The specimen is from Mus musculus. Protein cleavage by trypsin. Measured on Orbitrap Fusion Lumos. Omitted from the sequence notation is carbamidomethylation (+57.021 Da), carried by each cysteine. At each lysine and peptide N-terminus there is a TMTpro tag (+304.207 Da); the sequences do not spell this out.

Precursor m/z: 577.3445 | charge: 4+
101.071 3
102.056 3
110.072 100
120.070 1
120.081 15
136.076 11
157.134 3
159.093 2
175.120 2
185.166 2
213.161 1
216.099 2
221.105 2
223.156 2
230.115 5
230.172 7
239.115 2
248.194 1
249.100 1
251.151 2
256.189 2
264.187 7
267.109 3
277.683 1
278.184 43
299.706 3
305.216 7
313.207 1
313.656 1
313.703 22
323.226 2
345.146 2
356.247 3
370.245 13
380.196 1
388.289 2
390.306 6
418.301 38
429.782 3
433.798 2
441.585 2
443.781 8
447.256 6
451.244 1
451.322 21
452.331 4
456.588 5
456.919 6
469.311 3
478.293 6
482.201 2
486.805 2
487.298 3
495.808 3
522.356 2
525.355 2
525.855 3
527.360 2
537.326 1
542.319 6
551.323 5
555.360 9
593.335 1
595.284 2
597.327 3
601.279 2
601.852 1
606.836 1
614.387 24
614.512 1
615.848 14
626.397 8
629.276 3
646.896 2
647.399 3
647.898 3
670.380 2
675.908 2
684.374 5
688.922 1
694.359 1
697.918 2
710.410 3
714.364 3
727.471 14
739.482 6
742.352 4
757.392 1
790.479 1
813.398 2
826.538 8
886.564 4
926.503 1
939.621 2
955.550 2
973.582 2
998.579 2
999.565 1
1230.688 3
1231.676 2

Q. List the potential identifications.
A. LHALFSQEHLVIYK [0.99]

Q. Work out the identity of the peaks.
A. {"y1 +K": 451.322, "y2 +Y": 614.387, "y3 +I": 727.471, "y4 +V": 826.538, "y5 +L": 939.621, "b1 +L": 418.301, "b2 +H": 555.360, "b2(2+)": 278.184, "b3 +A": 626.397, "b3(2+)": 313.703, "b4 +L": 739.482, "b4(2+)": 370.245, "b5(2+) +F": 443.781, "b6 +S": 973.582, "b6(2+)": 487.298, "b7(2+) +Q": 551.323, "b8 +E": 1230.688, "b8(2+)": 615.848, "b9(2+) +H": 684.374, "b9(3+)": 456.588, "b6-H2O(2+)": 478.293, "b7-H2O(2+)": 542.319, "b8-H2O(2+)": 606.836, "a1": 390.306, "a2": 527.360, "internal-LV-CO": 185.166, "internal-LV": 213.161, "internal-SQ": 216.099, "internal-HL-CO": 223.156, "internal-EH-CO": 239.115, "internal-EH-H2O": 249.100, "internal-HL": 251.151, "internal-EH": 267.109, "internal-EHL": 380.196, "internal-SQEH": 482.201, "imm Q": 101.071, "imm E": 102.056, "imm H": 110.072, "imm F": 120.081, "imm Y": 136.076, "cleaved tag": 305.216, "b9(3+) 13C": 456.919}